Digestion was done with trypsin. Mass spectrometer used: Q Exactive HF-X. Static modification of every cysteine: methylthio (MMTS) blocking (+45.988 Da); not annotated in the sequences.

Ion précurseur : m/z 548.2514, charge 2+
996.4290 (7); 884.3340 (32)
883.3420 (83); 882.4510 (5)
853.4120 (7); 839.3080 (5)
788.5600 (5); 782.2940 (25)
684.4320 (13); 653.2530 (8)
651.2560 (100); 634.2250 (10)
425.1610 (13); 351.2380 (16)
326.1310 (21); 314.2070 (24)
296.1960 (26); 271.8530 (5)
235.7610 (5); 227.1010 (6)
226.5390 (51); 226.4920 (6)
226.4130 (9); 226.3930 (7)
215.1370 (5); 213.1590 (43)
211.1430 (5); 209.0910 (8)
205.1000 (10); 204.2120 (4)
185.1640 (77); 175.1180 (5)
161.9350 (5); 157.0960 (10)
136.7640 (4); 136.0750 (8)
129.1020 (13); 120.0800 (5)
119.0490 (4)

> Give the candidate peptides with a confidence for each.
1. VLTMPETCR: 0.99

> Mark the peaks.
y(5): 651.2560
y(7): 883.3420
a(2): 185.1640
b(2): 213.1590
b(3)-H2O: 296.1960
y(6): 782.2940
b(3): 314.2070
y(5)++: 326.1310
y(3): 425.1610
y(5)-NH3: 634.2250
internal-PE-H2O: 209.0910
y(8): 996.4290
internal-PE: 227.1010
y(1): 175.1180
internal-LT: 215.1370

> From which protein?
26S proteasome non-ATPase regulatory subunit 1 (PSMD1, Q99460), residues 891 to 899.

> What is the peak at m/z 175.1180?
The ion y(1) gives the peak at m/z 175.1180; it corresponds to the last residue (R), charge 1+.